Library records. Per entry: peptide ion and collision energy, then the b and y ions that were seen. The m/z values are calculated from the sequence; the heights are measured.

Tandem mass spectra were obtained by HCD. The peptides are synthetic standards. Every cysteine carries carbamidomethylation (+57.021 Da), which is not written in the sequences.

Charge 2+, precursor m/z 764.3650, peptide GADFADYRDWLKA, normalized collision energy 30
129.066 176 b2
218.150 823 y2
244.093 685 b3
331.234 98 y3
391.161 98 b4
462.198 98 b5
476.256 78 y7^2
517.313 137 y4
569.288 59 y9^2
577.225 78 b6
642.822 255 y10^2
700.336 215 y11^2
735.854 78 y12^2
788.441 59 y6
896.390 59 b8
951.505 294 y7
1011.417 353 b9
1066.532 215 y8
1137.569 353 y9
1197.496 431 b10
1284.637 78 y10
1310.580 999 b11
1399.664 59 y11

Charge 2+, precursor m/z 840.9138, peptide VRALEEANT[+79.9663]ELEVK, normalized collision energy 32
147.113 689 y1
246.181 999 y2
256.177 90 b2
327.214 40 b3
375.224 290 y3
385.214 140 b7^2
440.298 60 b4
488.308 340 y4
569.341 220 b5
597.264 80 b10^2
617.350 210 y5
653.806 50 b11^2
698.383 250 b6
718.327 60 b12^2
769.420 260 b7
883.463 529 b8
912.407 50 y7
983.445 40 y8
1064.477 40 b9
1193.520 160 b10
1306.604 170 b11
1435.646 290 b12
1534.715 100 b13

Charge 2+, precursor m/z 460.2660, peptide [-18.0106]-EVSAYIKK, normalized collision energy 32
147.113 539 y1
211.108 200 b2
275.208 809 y2
276.181 90 y4^2
298.140 719 b3
311.700 180 y5^2
355.216 689 y6^2
369.177 649 b4
388.292 500 y3
404.750 30 y7^2
532.240 200 b5
551.355 999 y4
622.392 450 y5
709.424 739 y6

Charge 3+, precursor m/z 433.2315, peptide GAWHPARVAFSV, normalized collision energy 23
118.086 260 y1
129.066 70 b2
205.118 120 y2
388.701 40 b7^2
423.745 20 y8^2
438.235 50 b8^2
452.204 120 b4
473.754 320 b9^2
492.275 40 y9^2
547.288 609 b10^2
585.314 170 y10^2
590.804 999 b11^2
846.483 200 y8
946.501 60 b9
1093.569 20 b10

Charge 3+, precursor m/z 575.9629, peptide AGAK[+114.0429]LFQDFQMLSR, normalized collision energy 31
129.066 120 b2
175.119 90 y1
200.103 60 b3
253.641 20 y4^2
262.151 230 y2
317.671 40 y5^2
351.700 40 b6^2
375.235 420 y3
391.205 50 y6^2
415.730 50 b7^2
442.241 190 b4
473.243 110 b8^2
506.276 999 y4
512.748 40 y8^2
555.325 400 b5
586.282 30 y9^2
634.334 859 y5
702.393 370 b6
763.893 50 y11^2
781.403 340 y6
799.411 30 y12^2
827.922 20 y13^2
830.452 90 b7
896.429 619 y7
945.479 250 b8
1024.488 140 y8
1092.547 70 b9
1171.556 60 y9
1284.641 30 y10

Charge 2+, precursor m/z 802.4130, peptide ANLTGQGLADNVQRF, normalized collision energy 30
186.087 969 b2
299.171 350 b3
322.187 200 y2
400.219 290 b4
450.246 270 y3
457.241 110 b5
549.314 90 y4
585.299 90 b6
642.321 80 b7
653.331 50 y12^2
663.357 380 y5
755.405 50 b8
778.384 360 y6
849.421 729 y7
962.505 190 y8
1019.527 999 y9
1147.585 220 y10
1204.607 819 y11
1305.655 450 y12

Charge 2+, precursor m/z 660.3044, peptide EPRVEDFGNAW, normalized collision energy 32
205.097 999 y1
276.134 460 y2
383.204 50 b3
390.177 80 y3
465.719 40 b8^2
482.272 100 b4
522.741 50 b9^2
558.259 140 b10^2
611.315 130 b5
726.342 529 b6
873.410 170 b7
930.432 509 b8
1044.474 619 b9
1115.512 480 b10

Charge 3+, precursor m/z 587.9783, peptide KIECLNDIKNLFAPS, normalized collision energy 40
203.103 999 y2
242.186 30 b2
274.140 30 y3
371.229 30 b3
531.260 20 b4
614.821 40 b10^2
644.344 40 b5
671.363 20 b11^2
758.387 30 b6
873.413 130 b7
986.498 100 b8
1004.541 20 y9
1114.593 20 b9

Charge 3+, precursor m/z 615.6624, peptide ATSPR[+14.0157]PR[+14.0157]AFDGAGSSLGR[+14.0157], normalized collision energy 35
173.092 170 b2
189.135 350 y1
246.156 50 y2
260.124 10 b3
359.240 50 y3
397.735 50 b7^2
446.272 130 y4
506.788 20 b9^2
527.294 60 b5
533.304 120 y5
564.301 979 b10^2
590.326 420 y6
592.812 20 b11^2
659.847 400 y13^2
661.363 100 y7
700.357 60 b14^2
718.384 999 y8
743.873 130 b15^2
800.416 160 b16^2
828.926 330 b17^2
833.411 150 y9
980.480 60 y10
1051.517 60 y11

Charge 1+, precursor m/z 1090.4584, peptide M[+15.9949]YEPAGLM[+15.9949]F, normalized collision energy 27
311.106 120 b2
313.122 100 y2
426.206 20 y3
440.149 190 b3
483.227 30 y4
537.201 20 b4
554.264 20 y5
608.238 60 b5
651.317 999 y6
665.260 50 b6
778.344 130 b7
780.360 50 y7
925.379 60 b8

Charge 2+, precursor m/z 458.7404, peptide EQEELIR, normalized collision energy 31
175.119 500 y1
258.108 60 b2
288.203 500 y2
401.287 519 y3
530.330 500 y4
659.372 999 y5
787.431 30 y6

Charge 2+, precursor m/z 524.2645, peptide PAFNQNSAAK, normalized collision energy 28
147.113 190 y1
169.097 529 b2
218.150 110 y2
316.166 130 b3
376.219 60 y4
440.220 40 y8^2
490.262 110 y5
618.321 130 y6
672.310 40 b6
732.363 390 y7
879.432 999 y8
950.469 649 y9

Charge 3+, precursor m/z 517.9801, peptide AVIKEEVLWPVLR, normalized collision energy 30
171.113 30 b2
175.119 50 y1
242.666 220 y4^2
284.197 10 b3
288.203 40 y2
335.705 40 y5^2
387.271 70 y3
484.324 999 y4
534.808 20 b9^2
541.334 20 b5
670.404 270 y5
769.445 170 b7
783.488 50 y6
882.529 180 b8
1068.609 20 b9